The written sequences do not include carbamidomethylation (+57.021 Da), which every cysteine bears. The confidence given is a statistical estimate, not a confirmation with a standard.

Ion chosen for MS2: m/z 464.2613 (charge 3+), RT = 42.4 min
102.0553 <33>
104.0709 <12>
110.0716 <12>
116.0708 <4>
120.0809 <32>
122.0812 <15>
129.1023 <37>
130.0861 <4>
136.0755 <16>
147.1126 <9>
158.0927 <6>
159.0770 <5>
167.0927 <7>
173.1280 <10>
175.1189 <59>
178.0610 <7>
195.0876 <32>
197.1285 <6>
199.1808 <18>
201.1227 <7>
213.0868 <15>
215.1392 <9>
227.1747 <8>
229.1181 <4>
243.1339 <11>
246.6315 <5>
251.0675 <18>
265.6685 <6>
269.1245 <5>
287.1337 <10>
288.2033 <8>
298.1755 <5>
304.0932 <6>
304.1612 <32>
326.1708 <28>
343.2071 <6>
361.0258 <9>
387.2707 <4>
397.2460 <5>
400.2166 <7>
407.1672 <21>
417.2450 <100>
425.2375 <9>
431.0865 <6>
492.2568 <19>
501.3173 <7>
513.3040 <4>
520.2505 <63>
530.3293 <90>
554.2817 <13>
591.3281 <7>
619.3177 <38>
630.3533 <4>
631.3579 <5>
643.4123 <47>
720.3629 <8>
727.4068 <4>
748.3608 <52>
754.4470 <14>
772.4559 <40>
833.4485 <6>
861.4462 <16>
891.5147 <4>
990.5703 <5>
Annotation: 102.0553 Imm-E | 110.0716 Imm-H | 158.0927 y1-NH3 | 167.0927 a2 | 175.1189 y1 | 195.0876 b2 | 199.1808 internal-LL-CO | 201.1227 internal-DI-CO | 213.0868 internal-PD | 215.1392 internal-EL-CO | 227.1747 internal-LL | 229.1181 internal-DI | 243.1339 internal-EL | 265.6685 y4++ | 287.1337 y2-NH3 | 304.1612 y2 | 326.1708 internal-PDI | 400.2166 y3-NH3 | 407.1672 b4 | 417.2450 y3 | 425.2375 internal-PDIV | 492.2568 a5 | 513.3040 y4-NH3 | 520.2505 b5 | 530.3293 y4 | 554.2817 internal-PDIVE | 591.3281 a6 | 619.3177 b6 | 643.4123 y5 | 720.3629 a7 | 748.3608 b7 | 754.4470 y6-H2O | 772.4559 y6 | 833.4485 a8 | 861.4462 b8
What it could be:
1) GHPDIVELLLER | 0.99
Modified residues: none
Molecular formula: C62H103N17O19
Precursor error: +0.3 ppm
Share of listed intensity explained: 76%
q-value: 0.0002
Order not fixed by the main ion series: G1-H2, P3-D4

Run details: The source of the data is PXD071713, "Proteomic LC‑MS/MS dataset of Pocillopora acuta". In terms of species, the sample is from Pocillopora acuta. Conditions of this sample: material: whole larvae (pool of 10); time: stage 4 settler. Digestion: trypsin. Which instrument and fragmentation? Q Exactive HF and HCD.